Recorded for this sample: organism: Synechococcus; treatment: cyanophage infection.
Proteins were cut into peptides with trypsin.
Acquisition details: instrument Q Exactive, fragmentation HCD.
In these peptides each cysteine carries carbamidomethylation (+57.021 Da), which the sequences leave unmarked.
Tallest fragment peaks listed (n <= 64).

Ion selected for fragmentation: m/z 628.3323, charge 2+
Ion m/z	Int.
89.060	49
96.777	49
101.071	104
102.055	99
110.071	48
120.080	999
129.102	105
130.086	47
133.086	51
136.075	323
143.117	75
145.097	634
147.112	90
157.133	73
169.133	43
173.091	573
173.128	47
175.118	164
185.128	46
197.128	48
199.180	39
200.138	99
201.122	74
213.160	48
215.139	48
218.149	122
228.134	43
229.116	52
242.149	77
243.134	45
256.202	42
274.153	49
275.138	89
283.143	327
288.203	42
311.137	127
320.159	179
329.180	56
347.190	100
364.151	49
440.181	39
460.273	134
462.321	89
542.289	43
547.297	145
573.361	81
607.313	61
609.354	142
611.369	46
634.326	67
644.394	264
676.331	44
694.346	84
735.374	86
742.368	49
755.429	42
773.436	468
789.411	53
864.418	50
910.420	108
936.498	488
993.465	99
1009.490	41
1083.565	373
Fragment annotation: 147.112: y1 +K, 218.149: y2 +A, 347.190: y3 +E, 460.273: y4 +L, 573.361: y5 +L, 644.394: y6 +A, 773.436: y7 +E, 936.498: y8 +Y, 1083.565: y9 +F, 542.289: y9(2+), 173.091: b2 +TA, 320.159: b3 +F, 129.102: y1-18, 130.086: y1-17, 200.138: y2-18, 201.122: y2-17, 329.180: y3-18, 755.429: y7-18, 145.097: a2, 157.133: internal AL-28, 185.128: internal AL, 215.139: internal LE-28, 243.134: internal LE, 283.143: internal FY-28, 311.137: internal FY, 364.151: internal YEA, 440.181: internal FYE, 102.055: immonium E, 120.080: immonium F, 136.075: immonium Y
Putative peptide: TAFYEALLEAK (almost certain)
Elemental formula: C59H90N12O18
Explained intensity: 73%
Backbone bonds with an ion: 9 of 10
Specificity: one end was not made by the enzyme
Residues whose order the peaks leave open: T1-A2